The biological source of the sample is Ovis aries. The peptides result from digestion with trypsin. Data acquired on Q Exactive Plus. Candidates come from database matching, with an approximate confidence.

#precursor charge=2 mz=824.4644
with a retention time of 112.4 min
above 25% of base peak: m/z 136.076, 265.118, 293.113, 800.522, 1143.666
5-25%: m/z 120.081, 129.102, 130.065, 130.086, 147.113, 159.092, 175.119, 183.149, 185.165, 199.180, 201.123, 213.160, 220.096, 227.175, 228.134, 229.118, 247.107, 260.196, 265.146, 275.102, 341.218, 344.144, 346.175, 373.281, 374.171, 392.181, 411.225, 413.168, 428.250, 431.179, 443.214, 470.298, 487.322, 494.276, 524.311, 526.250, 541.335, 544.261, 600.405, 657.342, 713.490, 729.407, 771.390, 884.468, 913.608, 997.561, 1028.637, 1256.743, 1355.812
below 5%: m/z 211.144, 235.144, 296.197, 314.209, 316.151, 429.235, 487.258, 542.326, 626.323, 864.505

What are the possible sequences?
EYVIDDISLLNLLK - almost certain, 99%

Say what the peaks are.
* 129.10 = y1-18
* 130.09 = y1-17
* 136.08 = immonium Y
* 147.11 = y1
* 185.17 = internal VI-28
* 199.18 = internal LL-28
* 201.12 = internal IS
* 213.16 = internal VI
* 227.18 = internal LL
* 228.13 = internal LN
* 229.12 = internal ID
* 260.20 = y2
* 265.12 = a2
* 275.10 = b2-18
* 293.11 = b2
* 296.20 = internal ISL-18
* 314.21 = internal ISL
* 316.15 = internal DIS
* 341.22 = internal LLN
* 344.14 = internal IDD
* 373.28 = y3
* 374.17 = b3-18
* 392.18 = b3
* 428.25 = internal SLLN
* 429.24 = internal DISL
* 431.18 = internal DDIS
* 443.21 = internal VIDD
* 470.30 = y4-17
* 487.26 = b4-18
* 487.32 = y4
* 600.41 = y5
* 713.49 = y6
* 800.52 = y7
* 913.61 = y8
* 1028.64 = y9
* 1143.67 = y10
* 1256.74 = y11
* 1355.81 = y12

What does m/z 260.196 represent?
That's y2 at m/z 260.196, in other words the last 2 residues (LK), charge 1+.

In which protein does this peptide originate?
Uncharacterized protein (A0AC11DSX8), residues 484 to 497 (not unique: other genes encoding it, 1).

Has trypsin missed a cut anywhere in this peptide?
It has none.

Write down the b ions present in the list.
b2 and b3.